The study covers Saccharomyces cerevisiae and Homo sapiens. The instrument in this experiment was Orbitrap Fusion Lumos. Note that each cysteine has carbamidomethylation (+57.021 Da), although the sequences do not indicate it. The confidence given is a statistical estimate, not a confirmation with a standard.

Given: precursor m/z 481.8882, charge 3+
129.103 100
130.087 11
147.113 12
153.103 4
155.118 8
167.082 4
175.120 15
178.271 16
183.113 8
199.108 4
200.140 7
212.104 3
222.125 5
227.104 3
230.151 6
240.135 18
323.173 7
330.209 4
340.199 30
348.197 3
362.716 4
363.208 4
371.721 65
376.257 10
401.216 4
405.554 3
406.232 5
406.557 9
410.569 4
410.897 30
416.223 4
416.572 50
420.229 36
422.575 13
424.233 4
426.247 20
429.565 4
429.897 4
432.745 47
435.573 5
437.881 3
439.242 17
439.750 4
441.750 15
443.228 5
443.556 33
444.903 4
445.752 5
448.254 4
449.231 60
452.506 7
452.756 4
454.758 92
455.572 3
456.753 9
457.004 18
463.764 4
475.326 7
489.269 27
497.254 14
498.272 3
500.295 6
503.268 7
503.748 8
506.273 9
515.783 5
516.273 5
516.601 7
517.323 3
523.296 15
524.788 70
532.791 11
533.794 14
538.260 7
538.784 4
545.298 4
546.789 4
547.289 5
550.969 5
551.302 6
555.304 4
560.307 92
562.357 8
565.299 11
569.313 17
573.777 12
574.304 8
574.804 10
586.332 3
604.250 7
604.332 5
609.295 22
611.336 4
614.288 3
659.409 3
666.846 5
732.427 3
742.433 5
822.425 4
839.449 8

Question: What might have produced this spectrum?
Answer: KAAS(ph)PS(ph)PQSVRR
Confidence in the match: near certain, 99%

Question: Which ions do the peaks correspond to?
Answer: 175.120 (y1), 517.323 (y4), 742.433 (y6), 371.721 (y6++), 503.748 (y8++), 200.140 (b2), 500.295 (y4-NH3), 362.716 (y6-H2O++), 363.208 (y6-NH3++), 406.232 (y7-H3PO4++), 454.758 (y8-H3PO4++), 538.260 (y9-H3PO4++), 573.777 (y10-H3PO4++), 609.295 (y11-H3PO4++), 183.113 (b2-NH3), 340.199 (b4-H3PO4), 604.250 (b6-H3PO4), 449.231 (parent-H3PO4+++)

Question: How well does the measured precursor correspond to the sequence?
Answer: The calculated m/z comes out at 481.8884, for an error of -0.3 ppm.

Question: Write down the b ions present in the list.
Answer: b2.

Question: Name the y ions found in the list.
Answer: y1, y4, y6 and y8.

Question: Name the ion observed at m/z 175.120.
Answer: Assignment for m/z 175.120: y1, i.e. the last residue (R), charge 1+.